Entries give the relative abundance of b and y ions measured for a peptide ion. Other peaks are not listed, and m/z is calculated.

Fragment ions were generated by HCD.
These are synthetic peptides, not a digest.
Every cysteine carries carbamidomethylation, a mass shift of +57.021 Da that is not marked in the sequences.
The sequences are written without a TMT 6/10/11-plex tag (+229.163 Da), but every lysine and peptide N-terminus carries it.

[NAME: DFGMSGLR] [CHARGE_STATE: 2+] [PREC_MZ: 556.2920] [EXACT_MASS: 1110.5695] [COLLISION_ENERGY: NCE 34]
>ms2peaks
pic 175.119 / 93 <y1>
pic 345.197 / 57 <b1>
pic 432.257 / 7 <y4>
pic 492.266 / 13 <b2>
pic 549.287 / 33 <b3>
pic 563.297 / 6 <y5>
pic 620.318 / 20 <y6>
pic 680.328 / 34 <b4>
pic 767.387 / 100 <y7>
pic 824.381 / 78 <b6>
pic 937.465 / 31 <b7>

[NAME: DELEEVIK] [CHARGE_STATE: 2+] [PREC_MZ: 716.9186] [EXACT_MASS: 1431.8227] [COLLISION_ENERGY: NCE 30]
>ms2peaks
pic 345.197 / 52 <b1>
pic 376.276 / 100 <y1>
pic 474.240 / 46 <b2>
pic 489.360 / 43 <y2>
pic 587.324 / 29 <b3>
pic 588.428 / 29 <y3>
pic 845.409 / 48 <b5>
pic 846.513 / 20 <y5>
pic 944.477 / 50 <b6>
pic 959.597 / 25 <y6>
pic 1057.562 / 30 <b7>
pic 1088.640 / 17 <y7>

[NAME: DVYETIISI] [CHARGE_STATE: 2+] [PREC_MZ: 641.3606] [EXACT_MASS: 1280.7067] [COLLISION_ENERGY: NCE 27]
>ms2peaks
pic 132.102 / 9 <y1>
pic 219.134 / 76 <y2>
pic 332.218 / 15 <y3>
pic 345.197 / 1 <b1>
pic 444.266 / 4 <b2>
pic 607.329 / 6 <b3>
pic 736.371 / 16 <b4>
pic 837.419 / 73 <b5>
pic 950.503 / 100 <b6>
pic 1063.587 / 39 <b7>
pic 1150.619 / 2 <b8>